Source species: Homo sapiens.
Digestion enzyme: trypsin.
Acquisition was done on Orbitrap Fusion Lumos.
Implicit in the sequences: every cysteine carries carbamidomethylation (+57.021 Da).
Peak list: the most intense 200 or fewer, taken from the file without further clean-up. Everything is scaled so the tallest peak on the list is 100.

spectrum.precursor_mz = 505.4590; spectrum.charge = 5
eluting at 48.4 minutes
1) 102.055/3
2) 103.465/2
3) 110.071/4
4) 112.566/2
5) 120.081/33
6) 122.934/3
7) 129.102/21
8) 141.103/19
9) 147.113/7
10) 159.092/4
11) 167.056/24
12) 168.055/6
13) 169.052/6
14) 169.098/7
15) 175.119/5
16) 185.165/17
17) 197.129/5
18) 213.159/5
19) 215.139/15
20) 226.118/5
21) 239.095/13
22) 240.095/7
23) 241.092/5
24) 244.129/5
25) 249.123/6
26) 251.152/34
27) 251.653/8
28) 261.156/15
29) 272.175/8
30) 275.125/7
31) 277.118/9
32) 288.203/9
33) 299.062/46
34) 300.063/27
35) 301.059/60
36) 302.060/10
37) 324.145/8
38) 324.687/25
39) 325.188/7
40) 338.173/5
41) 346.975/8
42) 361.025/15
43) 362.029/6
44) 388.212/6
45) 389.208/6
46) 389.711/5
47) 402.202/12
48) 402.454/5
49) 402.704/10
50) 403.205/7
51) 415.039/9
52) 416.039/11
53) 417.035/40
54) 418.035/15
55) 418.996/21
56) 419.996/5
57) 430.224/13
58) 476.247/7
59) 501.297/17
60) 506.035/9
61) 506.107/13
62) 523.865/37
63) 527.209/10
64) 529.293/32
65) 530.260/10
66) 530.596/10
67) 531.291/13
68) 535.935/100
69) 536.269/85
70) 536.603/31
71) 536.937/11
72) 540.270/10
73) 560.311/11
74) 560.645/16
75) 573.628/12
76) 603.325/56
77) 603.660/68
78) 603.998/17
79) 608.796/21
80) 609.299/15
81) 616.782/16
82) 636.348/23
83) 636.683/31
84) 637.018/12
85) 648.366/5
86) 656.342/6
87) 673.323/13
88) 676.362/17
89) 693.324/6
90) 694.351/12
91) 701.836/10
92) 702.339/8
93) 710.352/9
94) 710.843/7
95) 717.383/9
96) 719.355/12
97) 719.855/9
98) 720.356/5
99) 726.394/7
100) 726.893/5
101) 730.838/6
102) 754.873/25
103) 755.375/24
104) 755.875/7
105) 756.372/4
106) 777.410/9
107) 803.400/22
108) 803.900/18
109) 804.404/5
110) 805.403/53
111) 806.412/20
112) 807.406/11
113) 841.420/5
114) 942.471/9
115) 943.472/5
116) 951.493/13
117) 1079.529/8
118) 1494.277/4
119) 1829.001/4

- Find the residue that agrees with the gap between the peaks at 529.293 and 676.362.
  For a gap of 147.069, the match is phenylalanine (F), with residue mass 147.068.

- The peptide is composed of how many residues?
  It contains 21 residues.

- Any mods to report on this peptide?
  None to report.

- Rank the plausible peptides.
  LRCVFELPAENDKPHDVEINK
Match probability: 99%

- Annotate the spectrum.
  535.935 y14(3+), 536.269 y14(3+) M+1, 805.403 b6, 120.081 imm. F, 529.293 b4, 536.603 y14(3+) M+2, 754.873 y13(2+), 755.375 y13(2+) M+1, 803.400 y14(2+), 129.102 y1-H2O, 806.412 b6 M+1, 803.900 y14(2+) M+1, 676.362 b5, 501.297 a4, 261.156 y2, 951.493 y8, 430.224 b3, 531.291 y9-H2O(2+), 573.628 y15(3+), 719.355 y12(2+), 536.937 y14(3+) M+3, 527.209 internal-PAEND, 710.352 y12-H2O(2+), 777.410 a6, 717.383 y6, 719.855 y12(2+) M+1, 147.113 y1, 476.247 y8(2+), 755.875 y13(2+) M+2, 710.843 y12-NH3(2+), 648.366 a5, 804.404 y14(2+) M+2, 720.356 y12(2+) M+2, 244.129 y2-NH3, 110.071 imm. H, 756.372 y13(2+) M+3, 102.055 imm. E

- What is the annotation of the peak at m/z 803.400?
  Peak at m/z 803.400, assigned y14(2+): the last 14 residues (PAENDKPHDVEINK), charge 2+.

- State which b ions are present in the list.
  b3, b4, b5 and b6.

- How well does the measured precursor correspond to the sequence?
  Calculation gives m/z 505.4590, hence an error of -0.1 ppm.